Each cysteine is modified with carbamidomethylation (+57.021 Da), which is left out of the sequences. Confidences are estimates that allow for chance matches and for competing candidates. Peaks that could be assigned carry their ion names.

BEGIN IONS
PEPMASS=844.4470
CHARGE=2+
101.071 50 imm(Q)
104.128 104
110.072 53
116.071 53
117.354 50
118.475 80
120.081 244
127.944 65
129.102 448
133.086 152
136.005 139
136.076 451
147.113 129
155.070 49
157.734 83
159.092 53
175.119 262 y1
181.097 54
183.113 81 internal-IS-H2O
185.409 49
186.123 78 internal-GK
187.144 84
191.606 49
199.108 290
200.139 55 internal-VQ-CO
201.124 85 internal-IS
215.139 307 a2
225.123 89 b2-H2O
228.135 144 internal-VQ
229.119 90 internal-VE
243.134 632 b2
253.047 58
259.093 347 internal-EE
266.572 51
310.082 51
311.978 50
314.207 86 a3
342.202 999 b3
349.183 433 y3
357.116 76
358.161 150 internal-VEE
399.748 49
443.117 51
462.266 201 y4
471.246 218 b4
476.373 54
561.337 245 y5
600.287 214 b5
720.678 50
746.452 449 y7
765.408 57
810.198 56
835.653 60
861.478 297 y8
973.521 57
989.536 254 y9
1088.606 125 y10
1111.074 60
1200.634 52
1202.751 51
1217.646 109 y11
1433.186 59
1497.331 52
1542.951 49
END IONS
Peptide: [Formyl]-TIVEEVQDGKVISSR (prob. 85%); alternatively another sequence or form (prob. 15%)
Modified residues: formylation on the N-terminus
Elemental formula: C71H122N20O27
Monoisotopic mass: 1686.8788 Da
Share of listed intensity explained: 62%
Bonds covered: 11 of 14

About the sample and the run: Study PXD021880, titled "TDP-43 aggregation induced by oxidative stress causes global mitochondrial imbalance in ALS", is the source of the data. Sample species: Mus musculus. Protein cleavage by trypsin. Analysis was carried out on Q Exactive HF. Note that fragments of known charge are reported as if singly charged.